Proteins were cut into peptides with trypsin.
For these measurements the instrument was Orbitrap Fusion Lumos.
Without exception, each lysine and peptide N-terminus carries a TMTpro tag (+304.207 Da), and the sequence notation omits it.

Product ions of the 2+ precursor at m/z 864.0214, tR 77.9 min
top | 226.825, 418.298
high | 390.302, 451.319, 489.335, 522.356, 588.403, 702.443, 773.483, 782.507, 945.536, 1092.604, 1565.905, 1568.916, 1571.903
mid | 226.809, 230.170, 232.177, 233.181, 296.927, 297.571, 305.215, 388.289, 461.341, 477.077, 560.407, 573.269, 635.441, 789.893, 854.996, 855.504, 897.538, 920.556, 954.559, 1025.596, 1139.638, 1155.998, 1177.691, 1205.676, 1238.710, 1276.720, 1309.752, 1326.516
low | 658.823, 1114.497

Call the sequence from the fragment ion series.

For precursor m/z 864.0214 and charge 2+: neutral mass 1726.028 Da.

The y ions, taken from the C-terminus, build up from water plus a proton (19.018):
y1 451.319: +432.301 = K(+304.21)
y2 522.356: +71.037 = A
y3 635.441: +113.085 = L/I
y4 782.507: +147.066 = F
y5 897.538: +115.031 = D
y6 954.559: +57.021 = G
y7 1025.596: +71.037 = A
y8 1139.638: +114.042 = N
y9 1238.710: +99.072 = V
y10 1309.752: +71.042 = A
From the last y ion to the intact peptide (MH+): 417.28 = L/I with the terminal +304.21

b fragments, read from the N-terminus, starting with one proton (1.007):
b1 418.298: +417.291 = L/I with the terminal +304.21
b2 489.335: +71.037 = A
b3 588.403: +99.068 = V
b4 702.443: +114.040 = N
b5 773.483: +71.040 = A
b7 945.536: +172.053 = a gap that may be D + G (this step gives no order)
b8 1092.604: +147.068 = F
b9 1205.676: +113.072 = L/I
b10 1276.720: +71.044 = A
Between the last b ion and the whole peptide (MH+ - H2O): 432.30 = K(+304.21)

Peptide matched to the spectrum: LAVNAGDFIAK, computed mass 1726.027 Da. These steps cannot tell L from I.

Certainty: very high, 99%
Annotation: 451.32 = y1 | 522.36 = y2 | 635.44 = y3 | 782.51 = y4 | 897.54 = y5 | 954.56 = y6 | 1025.60 = y7 | 1139.64 = y8 | 1238.71 = y9 | 1309.75 = y10 | 418.30 = b1 | 489.34 = b2 | 588.40 = b3 | 702.44 = b4 | 773.48 = b5 | 945.54 = b7 | 1092.60 = b8 | 1205.68 = b9 | 1276.72 = b10 | 390.30 = a1 | 461.34 = a2 | 560.41 = a3 | 1177.69 = a9 | 855.50 = prec-NH3^2 | 305.22 = cleaved tag